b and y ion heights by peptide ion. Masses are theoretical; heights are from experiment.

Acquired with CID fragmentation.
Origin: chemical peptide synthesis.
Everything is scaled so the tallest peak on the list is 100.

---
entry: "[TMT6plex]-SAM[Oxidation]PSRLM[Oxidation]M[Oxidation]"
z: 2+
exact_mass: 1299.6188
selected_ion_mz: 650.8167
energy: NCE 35
mzs: [317.202,535.275,568.294,632.328,766.359,984.431]
intensities: [33,67,100,33,67,33]
ann: ["b1+","b3+","b8++","b4+","y6+","y8+"]

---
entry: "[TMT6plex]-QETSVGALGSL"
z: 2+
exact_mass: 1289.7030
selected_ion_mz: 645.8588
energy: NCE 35
mzs: [219.134,276.155,358.229,389.239,460.277,487.271,517.298,588.319,616.366,675.351,703.398,774.419,804.446,831.441,902.478,933.489,1015.562,1072.584]
intensities: [3,9,5,18,3,9,25,100,8,8,5,26,3,6,43,2,31,8]
ann: ["y2+","y3+","b1+","y4+","y5+","b2+","y6+","b3+","y7+","b4+","y8+","b5+","y9+","b6+","b7+","y10+","b8+","b9+"]

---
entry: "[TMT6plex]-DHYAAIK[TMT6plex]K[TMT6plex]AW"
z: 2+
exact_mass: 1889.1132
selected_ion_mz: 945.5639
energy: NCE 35
mzs: [345.197,482.256,587.889,623.408,629.371,633.392,645.319,704.939,716.357,773.469,787.394,808.000,843.519,900.478,990.650,1103.734,1174.771,1245.808,1257.736,1408.872,1545.931,1614.994]
intensities: [12,7,2,3,3,8,10,5,13,100,16,45,43,11,18,11,14,19,7,7,12,1]
ann: ["b1+","b2+","y6++","y7++","b7++","y3+","b3+","y8++","b4+","y9++","b5+","b8++","b9++","b6+","y4+","y5+","y6+","y7+","b7+","y8+","y9+","b8+"]

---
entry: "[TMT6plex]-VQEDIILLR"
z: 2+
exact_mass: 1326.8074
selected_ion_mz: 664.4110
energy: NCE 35
mzs: [288.203,329.239,401.287,457.297,514.371,586.340,627.455,701.367,742.482,814.451,871.525,927.535,999.583,1040.619,1153.703]
intensities: [2,16,4,7,5,13,99,100,13,32,9,38,35,28,15]
ann: ["y2+","b1+","y3+","b2+","y4+","b3+","y5+","b4+","y6+","b5+","y7+","b6+","y8+","b7+","b8+"]

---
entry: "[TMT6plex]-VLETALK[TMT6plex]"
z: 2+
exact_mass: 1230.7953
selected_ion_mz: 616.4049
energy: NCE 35
mzs: [329.239,331.226,376.276,442.323,489.360,560.397,571.365,661.445,672.413,743.450,790.487,856.534,903.571]
intensities: [54,1,34,27,28,26,56,61,19,33,44,25,100]
ann: ["b1+","y4++","y1+","b2+","y2+","y3+","b3+","y4+","b4+","b5+","y5+","b6+","y6+"]

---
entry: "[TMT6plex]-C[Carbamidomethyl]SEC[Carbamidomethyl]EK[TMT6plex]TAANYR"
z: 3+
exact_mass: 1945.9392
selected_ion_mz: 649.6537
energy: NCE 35
mzs: [338.182,390.201,452.225,477.233,523.262,526.806,591.327,594.299,606.275,626.807,671.343,677.331,695.347,712.849,735.864,748.368,766.306,779.380,805.389,886.921,895.349,1052.605]
intensities: [5,5,5,2,7,21,8,8,23,22,22,13,6,20,5,13,10,12,41,30,100,1]
ann: ["y2+","b1+","y3+","b2+","y4+","y7++","y8++","y5+","b3+","b6++","y9++","b7++","y6+","b8++","y10++","b9++","b4+","y11++","b10++","b11++","b5+","y7+"]

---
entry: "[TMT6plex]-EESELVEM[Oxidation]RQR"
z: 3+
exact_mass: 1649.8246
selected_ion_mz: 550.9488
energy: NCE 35
mzs: [303.661,474.258,704.330,817.414,1045.525]
intensities: [67,67,100,67,33]
ann: ["y4++","y7++","b4+","b5+","b7+"]

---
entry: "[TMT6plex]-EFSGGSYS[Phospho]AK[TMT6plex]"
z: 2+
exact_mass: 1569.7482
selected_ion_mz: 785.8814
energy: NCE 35
mzs: [359.213,376.276,432.707,447.313,489.728,506.281,533.244,593.313,606.779,614.311,650.335,707.356,777.375,794.388,921.428,957.452,978.450,1065.482,1124.450,1195.487,1212.550]
intensities: [18,34,2,68,2,18,1,14,2,34,9,26,100,9,7,13,7,8,3,2,7]
ann: ["b1+","y1+","y5++","y2+","y7++","b2+","y8++","b3+","y9++","y3+","b4+","b5+","y4+","b6+","y6+","b7+","y7+","y8+","b8+","b9+","y9+"]

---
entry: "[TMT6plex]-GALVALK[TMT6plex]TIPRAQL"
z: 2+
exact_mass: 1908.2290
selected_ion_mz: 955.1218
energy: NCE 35
mzs: [287.192,331.198,358.229,471.313,487.299,556.384,570.381,578.374,584.352,606.908,634.916,641.418,663.450,670.435,697.436,711.976,719.969,754.502,776.511,790.027,798.483,812.030,825.545,889.574,1111.760,1155.741,1212.808,1268.825,1325.892,1339.862,1422.945,1438.931,1552.015,1579.046,1623.052,1650.083]
intensities: [10,2,34,79,5,9,59,6,100,23,8,55,24,13,28,3,10,29,15,34,49,21,21,52,49,53,41,46,61,89,4,40,17,1,8,1]
ann: ["b1+","y3+","b2+","b3+","y4+","b7++","b4+","y8++","y5+","b8++","y9++","b5+","b9++","y10++","y6+","b10++","y11++","b6+","y12++","b11++","y7+","y13++","b12++","b13++","b7+","y8+","b8+","y9+","b9+","y10+","b10+","y11+","y12+","b11+","y13+","b12+"]

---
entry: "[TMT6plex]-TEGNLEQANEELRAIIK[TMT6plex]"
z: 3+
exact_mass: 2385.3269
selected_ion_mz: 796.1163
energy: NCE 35
mzs: [331.218,376.276,415.295,460.260,471.837,489.360,517.282,536.358,600.879,602.444,631.325,657.901,673.481,693.419,744.409,757.449,821.970,829.582,857.434,873.452,878.512,892.952,935.533,942.666,949.495,964.044,1001.510,1006.036,1028.565,1072.547,1186.590,1314.794,1315.633,1444.675,1557.759]
intensities: [9,35,5,28,67,37,5,40,7,19,21,14,47,19,28,67,12,5,30,49,16,7,19,5,30,100,19,19,42,23,7,5,16,21,2]
ann: ["b1+","y1+","y5++","b2+","y6++","y2+","b3+","y7++","y8++","y3+","b4+","y9++","y4+","y10++","b5+","y11++","y12++","y5+","b13++","b6+","y13++","b14++","y14++","y6+","b15++","y15++","b7+","b16++","y16++","b8+","b9+","y9+","b10+","b11+","b12+"]

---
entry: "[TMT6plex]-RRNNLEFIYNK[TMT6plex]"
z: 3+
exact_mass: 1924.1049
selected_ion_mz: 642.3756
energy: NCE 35
mzs: [328.711,376.276,385.733,442.275,490.319,506.796,542.372,578.334,580.330,635.356,653.382,692.377,718.404,766.466,770.458,775.425,883.542,913.534]
intensities: [8,62,23,15,46,100,15,8,38,46,62,8,31,38,15,46,46,46]
ann: ["b3++","y1+","b4++","b5++","y2+","b6++","b2+","y7++","b7++","y8++","y3+","y9++","b9++","y4+","b4+","b10++","b5+","y5+"]